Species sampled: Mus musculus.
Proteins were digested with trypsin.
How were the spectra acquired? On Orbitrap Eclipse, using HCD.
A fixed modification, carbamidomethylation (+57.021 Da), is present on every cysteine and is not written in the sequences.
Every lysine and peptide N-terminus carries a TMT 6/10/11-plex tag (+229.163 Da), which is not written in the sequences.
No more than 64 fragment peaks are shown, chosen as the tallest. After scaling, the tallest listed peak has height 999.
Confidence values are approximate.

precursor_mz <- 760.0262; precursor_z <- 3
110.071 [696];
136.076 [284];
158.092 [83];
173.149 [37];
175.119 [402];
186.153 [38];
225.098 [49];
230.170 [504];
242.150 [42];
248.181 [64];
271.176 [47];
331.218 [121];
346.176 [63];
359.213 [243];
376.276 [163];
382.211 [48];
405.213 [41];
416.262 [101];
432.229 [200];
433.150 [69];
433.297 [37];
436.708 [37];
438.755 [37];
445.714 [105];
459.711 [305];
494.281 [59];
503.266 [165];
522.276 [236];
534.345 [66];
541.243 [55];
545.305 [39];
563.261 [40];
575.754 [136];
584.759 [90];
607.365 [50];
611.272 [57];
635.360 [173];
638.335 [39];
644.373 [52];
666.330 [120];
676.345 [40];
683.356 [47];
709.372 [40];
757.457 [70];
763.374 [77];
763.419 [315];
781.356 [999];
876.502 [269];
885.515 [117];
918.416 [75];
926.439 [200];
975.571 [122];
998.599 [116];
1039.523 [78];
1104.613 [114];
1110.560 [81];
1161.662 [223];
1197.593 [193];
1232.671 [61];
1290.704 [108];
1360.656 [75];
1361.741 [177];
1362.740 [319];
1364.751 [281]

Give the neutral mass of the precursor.
With 1.00728 as the proton mass, (m/z − 1.00728) × 3 = 2277.057 Da.

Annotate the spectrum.
175.119 y1, 563.261 y4, 676.345 y5, 763.374 y6, 926.439 y7, 1039.523 y8, 1110.560 y9, 1197.593 y10, 1360.656 y11, 432.229 b2, 503.266 b3, 666.330 b4, 781.356 b5, 918.416 b6, 459.711 b6(2+), 541.243 b7(2+), 584.759 b8(2+), 158.092 y1-17, 433.150 y3-17, 575.754 b8-18(2+), 611.272 b9-18(2+), 638.335 a4, 110.071 Imm-H, 136.076 Imm-Y, 230.170 whole tag

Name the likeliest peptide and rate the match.
SDAYDHYSAIYSLLCDR
Est. probability: 0.99
Probably mixed in: EYIQLVEQLR (2+, m/z 760.44): 416.262 y3, 522.276 b2, 545.305 y4, 635.360 b3, 644.373 y5, 757.457 y6, 763.419 b4, 876.502 b5, 885.515 y7, 975.571 b6, 998.599 y8, 1104.613 b7, 1161.662 y9, 1232.671 b8